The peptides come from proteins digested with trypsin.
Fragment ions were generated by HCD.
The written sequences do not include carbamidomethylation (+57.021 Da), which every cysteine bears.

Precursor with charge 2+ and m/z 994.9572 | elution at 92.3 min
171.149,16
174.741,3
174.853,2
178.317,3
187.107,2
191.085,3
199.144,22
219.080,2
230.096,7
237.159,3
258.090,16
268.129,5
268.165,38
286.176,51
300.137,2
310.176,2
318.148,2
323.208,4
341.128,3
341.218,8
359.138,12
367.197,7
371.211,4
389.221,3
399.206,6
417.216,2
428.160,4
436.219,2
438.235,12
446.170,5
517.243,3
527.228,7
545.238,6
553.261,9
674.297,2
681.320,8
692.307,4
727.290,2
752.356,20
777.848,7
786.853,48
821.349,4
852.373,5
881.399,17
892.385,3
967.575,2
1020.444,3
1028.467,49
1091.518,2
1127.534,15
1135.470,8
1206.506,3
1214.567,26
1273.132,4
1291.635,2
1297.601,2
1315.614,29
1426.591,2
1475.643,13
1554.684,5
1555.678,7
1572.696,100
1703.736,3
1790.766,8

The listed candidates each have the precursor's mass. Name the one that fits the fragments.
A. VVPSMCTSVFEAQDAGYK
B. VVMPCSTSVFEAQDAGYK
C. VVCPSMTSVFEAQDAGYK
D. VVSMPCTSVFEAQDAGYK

VVSMPCTSVFEAQDAGYK, choice D.

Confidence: 99%
Explained peaks: 171.149 = a2 | 187.107 = int(VS) | 191.085 = int(SM-28) | 199.144 = b2 | 219.080 = int(SM) | 230.096 = int(PC-28) | 258.090 = int(PC) | 268.165 = b3-18 | 286.176 = b3 | 300.137 = int(VSM-18) | 310.176 = y2 | 318.148 = int(VSM) | 341.128 = int(PCT-18) | 359.138 = int(PCT) | 367.197 = y3 | 389.221 = a4 | 399.206 = b4-18 | 417.216 = b4 | 438.235 = y4 | 446.170 = int(PCTS) | 545.238 = int(PCTSV) | 553.261 = y5 | 674.297 = b6 | 681.320 = y6 | 692.307 = int(PCTSVF) | 752.356 = y7 | 777.848 = y14-18^2+ | 786.853 = y14^2+ | 852.373 = y15^2+ | 881.399 = y8 | 1028.467 = y9 | 1127.534 = y10 | 1214.567 = y11 | 1297.601 = y12-18 | 1315.614 = y12 | 1475.643 = y13 | 1554.684 = y14-18 | 1555.678 = y14-17 | 1572.696 = y14 | 1703.736 = y15 | 1790.766 = y16